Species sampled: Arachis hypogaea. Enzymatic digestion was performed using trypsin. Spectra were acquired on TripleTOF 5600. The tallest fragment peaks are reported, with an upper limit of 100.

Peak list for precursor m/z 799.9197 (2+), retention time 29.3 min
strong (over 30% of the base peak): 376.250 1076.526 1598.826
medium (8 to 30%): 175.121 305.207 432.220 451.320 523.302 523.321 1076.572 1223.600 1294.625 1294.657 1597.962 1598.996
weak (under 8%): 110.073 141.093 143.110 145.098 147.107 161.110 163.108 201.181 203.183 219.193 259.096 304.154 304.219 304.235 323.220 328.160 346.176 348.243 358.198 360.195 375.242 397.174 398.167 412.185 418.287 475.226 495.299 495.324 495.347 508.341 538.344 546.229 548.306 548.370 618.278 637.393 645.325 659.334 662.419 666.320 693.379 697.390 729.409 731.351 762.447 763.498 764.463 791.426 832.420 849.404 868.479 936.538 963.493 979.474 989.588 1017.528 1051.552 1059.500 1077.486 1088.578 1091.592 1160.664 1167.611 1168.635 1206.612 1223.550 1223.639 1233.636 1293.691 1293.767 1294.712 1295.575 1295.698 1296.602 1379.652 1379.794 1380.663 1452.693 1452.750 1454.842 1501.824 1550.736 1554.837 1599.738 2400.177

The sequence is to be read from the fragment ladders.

Precursor m/z 799.9197 at 2+ works out to 1597.825 Da neutral mass.

For the y series, read from the C-terminus and start from water plus a proton (19.018):
y1 175.121: +156.103 = R
y3 432.220: +257.099 = possibly A + W, or C(+57.02) + P, or E + Q
y5 618.278: +186.058 = possibly A + D, or E + G
y7 832.420: +214.142 = possibly L/I + T
y8 979.474: +147.054 = F
y9 1076.526: +97.052 = P
y10 1223.600: +147.074 = F
Mass difference, last y ion to MH+: 375.23 = A with the terminal +304.21

The b ions, taken from the N-terminus, build up from a proton (1.007):
b1 376.250: +375.243 = A with the terminal +304.21
b2 523.321: +147.071 = F
b? 868.479: +345.158 = residues not identified by this step
b? 1295.698: +427.219 = residues not identified by this step
Last b -> MH+ - H2O (whole peptide): 285.12 = residues not identified by this step

Joining the ladders at b 868.479 and y 832.420: 101.06 = T
Joining the ladders at b 868.479 and y 618.278: 113.08 = L/I
Joining the ladders at b 1295.698 and y 432.220: 128.08 = Q
Joining the ladders at b 1295.698 and y 175.121: 129.02 = E

Partial sequence: [+304.2054]-AFPFTL<gap 186.058>QER. Any L could be I.

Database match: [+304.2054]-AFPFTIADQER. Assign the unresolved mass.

Gap 186.058 -> AD (186.064)
Total: 1597.841 Da calculated, 1597.825 Da from the precursor.

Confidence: very strong, 99%
Peak identities:
mz,ion
175.121,y1 +R
432.220,y3 +QE
618.278,y5 +AD
832.420,y7 +TI
979.474,y8 +F
1076.526,y9 +P
1223.600,y10 +F
376.250,b1 +[+304.2054]-A
523.321,b2 +F
868.479,b5 +PFT
1295.698,b9
1059.500,y9-17
495.324,a2
791.426,precursor-17(2+)
346.176,int. PFT
645.325,int. PFTIAD